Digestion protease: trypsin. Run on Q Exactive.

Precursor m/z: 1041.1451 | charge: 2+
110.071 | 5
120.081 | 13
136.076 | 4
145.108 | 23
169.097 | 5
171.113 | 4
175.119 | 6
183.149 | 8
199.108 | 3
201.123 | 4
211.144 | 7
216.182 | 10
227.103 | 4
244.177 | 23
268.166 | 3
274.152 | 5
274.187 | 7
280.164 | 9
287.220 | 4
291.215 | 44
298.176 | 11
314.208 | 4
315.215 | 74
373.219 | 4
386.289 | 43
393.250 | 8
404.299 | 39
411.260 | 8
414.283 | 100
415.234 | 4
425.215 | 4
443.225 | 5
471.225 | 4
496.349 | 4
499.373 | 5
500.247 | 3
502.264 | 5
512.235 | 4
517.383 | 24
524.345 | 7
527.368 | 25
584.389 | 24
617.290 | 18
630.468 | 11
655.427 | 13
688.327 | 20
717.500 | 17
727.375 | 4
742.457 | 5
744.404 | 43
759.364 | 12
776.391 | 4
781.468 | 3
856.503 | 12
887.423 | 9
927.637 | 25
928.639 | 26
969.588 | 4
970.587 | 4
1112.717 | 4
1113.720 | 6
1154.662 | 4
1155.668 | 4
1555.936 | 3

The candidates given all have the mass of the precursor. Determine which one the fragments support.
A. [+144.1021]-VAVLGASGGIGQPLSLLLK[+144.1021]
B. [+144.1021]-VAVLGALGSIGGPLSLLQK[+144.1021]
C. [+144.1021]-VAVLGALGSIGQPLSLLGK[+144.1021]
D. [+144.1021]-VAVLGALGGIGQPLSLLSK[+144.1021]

Select A ([+144.1021]-VAVLGASGGIGQPLSLLLK[+144.1021]). In terms of matched b and y ions, the counts are 17 for A, 7 for B, 7 for C and 7 for D.

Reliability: firm
Matched peaks: 145.108 [tag ion], 171.113 [internal AV], 183.149 [internal PL-CO], 201.123 [internal LS], 211.144 [internal PL], 216.182 [a1+], 244.177 [b1+], 274.187 [y1-NH3+], 280.164 [internal PLS-H2O], 287.220 [a2+], 291.215 [y1+], 298.176 [internal PLS], 314.208 [internal LSL], 315.215 [b2+], 386.289 [a3+], 404.299 [y2+], 411.260 [internal PLSL], 414.283 [b3+], 499.373 [y3-H2O+], 517.383 [y3+], 524.345 [internal PLSLL], 527.368 [b4+], 584.389 [b5+], 630.468 [y4+], 655.427 [b6+], 717.500 [y5+], 742.457 [b7+], 781.468 [b8-H2O+], 856.503 [b9+], 927.637 [y7+], 928.639 [y7+ iso1], 969.588 [b10+], 970.587 [b10+ iso1], 1112.717 [y9+], 1154.662 [b12+], 1155.668 [b12+ iso1]